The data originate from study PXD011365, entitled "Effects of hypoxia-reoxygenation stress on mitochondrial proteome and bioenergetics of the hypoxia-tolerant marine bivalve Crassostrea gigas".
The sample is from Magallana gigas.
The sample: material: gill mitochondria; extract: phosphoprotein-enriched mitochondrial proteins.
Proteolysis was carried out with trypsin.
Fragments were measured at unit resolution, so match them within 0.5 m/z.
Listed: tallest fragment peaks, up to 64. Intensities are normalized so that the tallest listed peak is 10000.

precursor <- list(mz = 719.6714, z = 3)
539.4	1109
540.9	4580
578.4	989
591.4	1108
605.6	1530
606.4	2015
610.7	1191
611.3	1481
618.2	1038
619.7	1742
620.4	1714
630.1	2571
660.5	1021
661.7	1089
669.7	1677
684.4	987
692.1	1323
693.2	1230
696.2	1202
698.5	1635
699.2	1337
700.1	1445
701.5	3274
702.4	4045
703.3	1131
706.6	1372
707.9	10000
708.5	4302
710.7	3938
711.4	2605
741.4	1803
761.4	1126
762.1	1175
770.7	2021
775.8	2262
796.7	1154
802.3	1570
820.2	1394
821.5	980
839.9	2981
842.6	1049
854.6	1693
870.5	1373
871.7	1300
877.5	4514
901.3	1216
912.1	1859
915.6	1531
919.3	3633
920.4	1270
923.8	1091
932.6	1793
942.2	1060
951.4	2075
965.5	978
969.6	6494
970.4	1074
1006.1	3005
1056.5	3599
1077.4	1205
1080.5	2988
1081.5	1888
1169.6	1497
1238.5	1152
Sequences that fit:
- SNDDDATTVGTPLEYGQVFK	fairly high
Mods: none
Formula: C93H141N23O36
Calculated mass: 2155.9910 Da
Mass error: +0.7 ppm
Matched intensity: 31%
Bonds covered: 10 of 19
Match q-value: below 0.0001
Precursor neutral mass: 2155.992 Da
Annotated peaks:
539.4	1109 "b11^2"
540.9	4580 "y9^2"
578.4	989 "y5"
591.4	1108 "y10^2"
605.6	1530 "unknown"
606.4	2015 "unknown"
610.7	1191 "unknown"
611.3	1481 "unknown"
618.2	1038 "b6"
619.7	1742 "y11^2"
620.4	1714 "unknown"
630.1	2571 "unknown"
660.5	1021 "unknown"
661.7	1089 "unknown"
669.7	1677 "unknown"
684.4	987 "unknown"
692.1	1323 "unknown"
693.2	1230 "unknown"
696.2	1202 "unknown"
698.5	1635 "unknown"
699.2	1337 "unknown"
700.1	1445 "unknown"
701.5	3274 "unknown"
702.4	4045 "unknown"
703.3	1131 "unknown"
706.6	1372 "unknown"
707.9	10000 "unknown"
708.5	4302 "b14^2"
710.7	3938 "unknown"
711.4	2605 "unknown"
741.4	1803 "y6"
761.4	1126 "unknown"
762.1	1175 "unknown"
770.7	2021 "y14^2"
775.8	2262 "unknown"
796.7	1154 "unknown"
802.3	1570 "unknown"
820.2	1394 "b8"
821.5	980 "unknown"
839.9	2981 "unknown"
842.6	1049 "unknown"
854.6	1693 "unknown"
870.5	1373 "y7"
871.7	1300 "unknown"
877.5	4514 "unknown"
901.3	1216 "b9-H2O"
912.1	1859 "unknown"
915.6	1531 "unknown"
919.3	3633 "b9"
920.4	1270 "b9 iso1"
923.8	1091 "unknown"
932.6	1793 "b18^2"
942.2	1060 "unknown"
951.4	2075 "unknown"
965.5	978 "y8-H2O"
969.6	6494 "unknown"
970.4	1074 "unknown"
1006.1	3005 "b19^2"
1056.5	3599 "unknown"
1077.4	1205 "b11"
1080.5	2988 "y9"
1081.5	1888 "y9 iso1"
1169.6	1497 "unknown"
1238.5	1152 "y11"